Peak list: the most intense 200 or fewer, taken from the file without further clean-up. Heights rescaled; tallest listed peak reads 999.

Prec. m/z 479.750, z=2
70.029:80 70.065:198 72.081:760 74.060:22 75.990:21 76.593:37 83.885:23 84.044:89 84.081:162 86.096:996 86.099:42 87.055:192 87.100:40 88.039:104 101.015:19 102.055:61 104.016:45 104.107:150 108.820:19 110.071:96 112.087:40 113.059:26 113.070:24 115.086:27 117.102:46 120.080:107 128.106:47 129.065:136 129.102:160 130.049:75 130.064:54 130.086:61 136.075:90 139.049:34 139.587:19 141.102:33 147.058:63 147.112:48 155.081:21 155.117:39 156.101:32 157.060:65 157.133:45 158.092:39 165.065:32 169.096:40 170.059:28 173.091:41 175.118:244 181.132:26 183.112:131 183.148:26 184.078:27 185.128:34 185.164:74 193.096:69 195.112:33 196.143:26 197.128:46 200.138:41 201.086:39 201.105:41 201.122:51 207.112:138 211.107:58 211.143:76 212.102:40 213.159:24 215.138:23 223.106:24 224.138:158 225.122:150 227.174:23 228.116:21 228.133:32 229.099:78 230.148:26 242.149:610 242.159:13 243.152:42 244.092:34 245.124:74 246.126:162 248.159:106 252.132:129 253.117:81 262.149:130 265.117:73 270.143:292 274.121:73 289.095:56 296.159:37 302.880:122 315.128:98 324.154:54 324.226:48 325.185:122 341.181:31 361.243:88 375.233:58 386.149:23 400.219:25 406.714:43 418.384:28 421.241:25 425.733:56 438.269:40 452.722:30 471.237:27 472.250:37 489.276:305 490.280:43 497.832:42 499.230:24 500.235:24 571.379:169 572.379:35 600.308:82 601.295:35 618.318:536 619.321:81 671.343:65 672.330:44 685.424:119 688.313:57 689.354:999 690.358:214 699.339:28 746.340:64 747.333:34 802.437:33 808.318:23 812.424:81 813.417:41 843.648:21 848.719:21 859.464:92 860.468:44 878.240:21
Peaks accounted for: y1 (175.12), y2 (262.15), y3 (375.23), y4 (489.28), y5 (618.32), y6 (689.35), y7 (802.44), b1 (157.06), b2 (270.14), b3 (341.18), y1-NH3 (158.09), y2-NH3 (245.12), y4-NH3 (472.25), y5-H2O (600.31), y5-NH3 (601.30), y6-H2O (671.34), y6-NH3 (672.33), b2-H2O (252.13), b2-NH3 (253.12), b3-NH3 (324.15), a1 (129.07), a2 (242.15), parent-NH3²⁺ (471.24), LA-CO internal (157.13), AE-CO internal (173.09), IS-H2O internal (183.11), LA internal (185.13), NI-CO internal (200.14), AE internal (201.09), IS internal (201.12), NI internal (228.13), EN internal (244.09), AEN internal (315.13), Imm-E-H2O (84.04), Imm-L/I (86.10), Imm-N (87.06), Imm-E (102.06), Imm-R-NH3 (112.09), Imm-L/I+i (87.10), a2+i (243.15), y4+i (490.28), y5+i (619.32), y6+i (690.36)
Proposed sequence: [+42.0106]-NLAENISR - medium
Observed mass: 957.485 Da

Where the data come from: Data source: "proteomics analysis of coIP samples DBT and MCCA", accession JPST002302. The sample material stems from Mus musculus. Sample conditions: genotype: wild type; treatment: anti-DBT antibody pull-down. Enzyme used for proteolysis: trypsin. Fragmentation by HCD; spectra measured on Q Exactive.